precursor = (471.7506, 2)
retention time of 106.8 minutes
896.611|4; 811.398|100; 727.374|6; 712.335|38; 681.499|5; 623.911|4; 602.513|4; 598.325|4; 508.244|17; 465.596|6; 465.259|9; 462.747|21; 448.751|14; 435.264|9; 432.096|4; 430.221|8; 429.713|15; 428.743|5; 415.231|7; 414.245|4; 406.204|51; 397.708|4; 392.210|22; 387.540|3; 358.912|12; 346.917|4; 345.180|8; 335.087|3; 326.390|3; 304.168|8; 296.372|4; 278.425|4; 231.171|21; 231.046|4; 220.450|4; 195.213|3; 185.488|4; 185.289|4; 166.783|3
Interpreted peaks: 231.171 y2, 304.168 internal-GFV, 345.180 b3, 406.204 b7^2, 435.264 y4, 462.747 parent-18^2, 508.244 b4, 598.325 y5, 712.335 b6, 727.374 y6, 811.398 b7
Sequences that fit:
1) SKEYGFVL [0.98]
Precursor mass error: +0.9 ppm
Explained intensity: 63%
Bond coverage: 5 of 7
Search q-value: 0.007
Taxon: Homo sapiens
Observed mass: 941.487 Da
Order taken from the database: S1-K2, G5-F6

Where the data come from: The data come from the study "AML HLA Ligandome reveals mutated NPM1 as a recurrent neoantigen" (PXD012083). Organism(s): Homo sapiens. Recorded for this sample: material: peripheral blood mononuclear cells; clinical group: acute myeloid leukemia; extract: HLA-bound peptides (immunoprecipitation). Take into account that no protease digestion was applied to these peptides. Tandem mass spectra were obtained by CID.